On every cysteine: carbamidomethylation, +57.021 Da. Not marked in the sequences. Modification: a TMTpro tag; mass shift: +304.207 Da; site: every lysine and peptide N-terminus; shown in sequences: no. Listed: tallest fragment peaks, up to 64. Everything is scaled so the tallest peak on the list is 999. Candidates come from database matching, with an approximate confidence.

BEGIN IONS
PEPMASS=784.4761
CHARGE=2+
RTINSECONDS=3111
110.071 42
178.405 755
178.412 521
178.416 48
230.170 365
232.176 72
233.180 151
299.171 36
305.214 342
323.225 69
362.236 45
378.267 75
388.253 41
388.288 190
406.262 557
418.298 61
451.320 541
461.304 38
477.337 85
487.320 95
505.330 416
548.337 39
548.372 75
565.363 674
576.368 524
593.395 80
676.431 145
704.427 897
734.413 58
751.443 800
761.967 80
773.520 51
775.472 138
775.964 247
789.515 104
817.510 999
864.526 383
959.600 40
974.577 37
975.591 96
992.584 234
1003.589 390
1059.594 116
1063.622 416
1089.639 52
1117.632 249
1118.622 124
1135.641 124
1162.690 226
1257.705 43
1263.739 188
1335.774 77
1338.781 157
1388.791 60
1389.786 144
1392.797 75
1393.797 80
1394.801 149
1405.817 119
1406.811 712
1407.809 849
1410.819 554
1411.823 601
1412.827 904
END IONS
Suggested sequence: TVAQLWNK (99%)
Modifications: only the fixed ones; Elemental formula: C60[13C]14H120N14[15N]4O18; Calculated monoisotopic mass: 1566.9379 Da; Intensity explained: 53%; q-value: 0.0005; Protein: tRNA N6-adenosine threonylcarbamoyltransferase (OSGEP, Q9NPF4); Position in protein: 95-102; Measured neutral mass: 1566.938 Da
Ion assignments: y1 = 451.320; y2 = 565.363; y3 = 751.443; y4 = 864.526; y5 = 992.584; y6 = 1063.622; y7 = 1162.690; b1 = 406.262; b2 = 505.330; b3 = 576.368; b4 = 704.427; b5 = 817.510; b6 = 1003.589; b7 = 1117.632; y2-NH3 = 548.337; y3-NH3 = 734.413; b2-H2O = 487.320; a1 = 378.267; a2 = 477.337; a3 = 548.372; a4 = 676.431; a5 = 789.515; a6 = 975.591; a7 = 1089.639; prec-H2O^2+ = 775.472; prec-NH3^2+ = 775.964; VAQ internal = 299.171; intact tag = 305.214

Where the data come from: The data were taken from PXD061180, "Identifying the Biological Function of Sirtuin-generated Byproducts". Organism: Homo sapiens. Proteins were digested with trypsin. The spectra come from Orbitrap Fusion Lumos, and fragmentation was by HCD.